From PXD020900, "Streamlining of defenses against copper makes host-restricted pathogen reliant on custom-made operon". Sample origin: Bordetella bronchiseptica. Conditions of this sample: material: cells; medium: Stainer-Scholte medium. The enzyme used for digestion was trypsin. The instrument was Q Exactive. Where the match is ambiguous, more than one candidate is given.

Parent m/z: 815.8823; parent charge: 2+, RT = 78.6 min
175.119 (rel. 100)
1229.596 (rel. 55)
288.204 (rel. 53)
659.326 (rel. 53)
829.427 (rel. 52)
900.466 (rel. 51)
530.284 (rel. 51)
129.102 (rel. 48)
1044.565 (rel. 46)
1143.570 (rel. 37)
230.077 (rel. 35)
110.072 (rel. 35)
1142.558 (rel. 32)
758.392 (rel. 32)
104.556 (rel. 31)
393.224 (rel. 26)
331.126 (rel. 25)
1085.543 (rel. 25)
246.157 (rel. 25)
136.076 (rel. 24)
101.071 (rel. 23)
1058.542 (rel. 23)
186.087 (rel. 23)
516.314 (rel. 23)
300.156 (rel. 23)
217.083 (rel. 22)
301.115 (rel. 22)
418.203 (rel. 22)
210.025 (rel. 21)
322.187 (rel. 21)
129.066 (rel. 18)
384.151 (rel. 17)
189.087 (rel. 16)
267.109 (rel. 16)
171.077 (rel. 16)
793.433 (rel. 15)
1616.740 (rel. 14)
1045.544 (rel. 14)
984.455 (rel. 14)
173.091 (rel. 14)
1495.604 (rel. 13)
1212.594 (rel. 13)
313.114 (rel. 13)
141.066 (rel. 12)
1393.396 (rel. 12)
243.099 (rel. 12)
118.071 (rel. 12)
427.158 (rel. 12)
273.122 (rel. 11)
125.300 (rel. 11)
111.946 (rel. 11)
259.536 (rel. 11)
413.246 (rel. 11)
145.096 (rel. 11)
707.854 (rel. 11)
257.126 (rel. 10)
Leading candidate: TDGGASGGQAAVEHFAR [0.99]
PTMs: none | Formula: C67H103N23O25 | Theoretical neutral mass: 1629.7495 Da | Error: +0.3 ppm | Matched intensity: 62% | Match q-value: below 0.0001 | Protein: Metallo-beta-lactamase domain protein (L490_4774, A0ABR4RG76) | Order taken from the database: T1-D2, G8-Q9
Interpreted peaks: y1 (175.119), y2 (246.157), y3 (393.224), y4 (530.284), y5 (659.326), y6 (758.392), y7 (829.427), y8 (900.466), y10 (1085.543), y11 (1142.558), y12 (1229.596), y15^2+ (707.854), b2 (217.083), b4 (331.126), y12-NH3 (1212.594), b4-H2O (313.114), b5-H2O (384.151), a2 (189.087), internal-GA (129.066), internal-GQ (186.087), internal-DGG (230.077), internal-GQA (257.126), internal-EH (267.109), internal-GGAS (273.122), internal-AVE (300.156), internal-DGGA (301.115), Imm-Q (101.071), Imm-H (110.072), y11 iso1 (1143.570)